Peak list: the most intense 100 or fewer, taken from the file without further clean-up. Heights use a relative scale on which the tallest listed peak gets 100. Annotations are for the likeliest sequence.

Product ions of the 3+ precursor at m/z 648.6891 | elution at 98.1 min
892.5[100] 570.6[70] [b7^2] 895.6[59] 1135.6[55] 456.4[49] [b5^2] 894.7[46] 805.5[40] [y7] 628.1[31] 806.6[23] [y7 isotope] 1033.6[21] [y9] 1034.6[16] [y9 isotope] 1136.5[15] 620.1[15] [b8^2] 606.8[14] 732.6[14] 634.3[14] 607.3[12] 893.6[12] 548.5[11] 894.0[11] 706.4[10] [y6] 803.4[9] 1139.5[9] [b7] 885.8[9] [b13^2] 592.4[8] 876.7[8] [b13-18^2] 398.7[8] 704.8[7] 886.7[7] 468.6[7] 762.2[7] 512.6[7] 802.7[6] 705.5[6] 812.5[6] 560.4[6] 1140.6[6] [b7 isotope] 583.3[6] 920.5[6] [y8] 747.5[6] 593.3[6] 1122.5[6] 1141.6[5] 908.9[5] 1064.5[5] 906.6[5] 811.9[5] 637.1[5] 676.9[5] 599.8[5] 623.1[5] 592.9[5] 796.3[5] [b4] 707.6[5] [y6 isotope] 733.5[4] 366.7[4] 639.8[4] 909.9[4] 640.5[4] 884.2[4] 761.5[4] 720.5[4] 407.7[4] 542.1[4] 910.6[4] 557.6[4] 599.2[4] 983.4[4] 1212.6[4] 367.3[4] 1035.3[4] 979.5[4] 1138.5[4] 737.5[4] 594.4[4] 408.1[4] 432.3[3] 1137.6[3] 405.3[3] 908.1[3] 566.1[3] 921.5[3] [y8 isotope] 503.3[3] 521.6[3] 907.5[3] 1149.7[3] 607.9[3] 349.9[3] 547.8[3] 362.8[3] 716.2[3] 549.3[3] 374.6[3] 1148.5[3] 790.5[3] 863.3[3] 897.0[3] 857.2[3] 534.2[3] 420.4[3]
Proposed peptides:
#1 (tmtpro)-YGRDDLDVIGLTFR | confident, 99%
Modified residues: a TMTpro tag on the N-terminus; Molecular formula: C81[13C]7H139N21[15N]2O26; Mass error: +0.9 ppm; Intensity explained: 29%; Backbone bonds with an ion: 6 of 13; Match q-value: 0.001; Taxon: Mus musculus; Order not shown by the fragments: Y1-D4, I9-F13

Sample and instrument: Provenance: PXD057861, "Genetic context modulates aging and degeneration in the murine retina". The sample was sourced from Mus musculus. Conditions of this sample: material: retina; mixed conditions: nine mouse strains at 4, 12 and 18 months, both sexes, plus pooled carrier channel. Proteins were proteolysed with trypsin. Spectra were recorded on Orbitrap Eclipse using CID fragmentation. The fragment scans are low resolution (about ±0.5 m/z).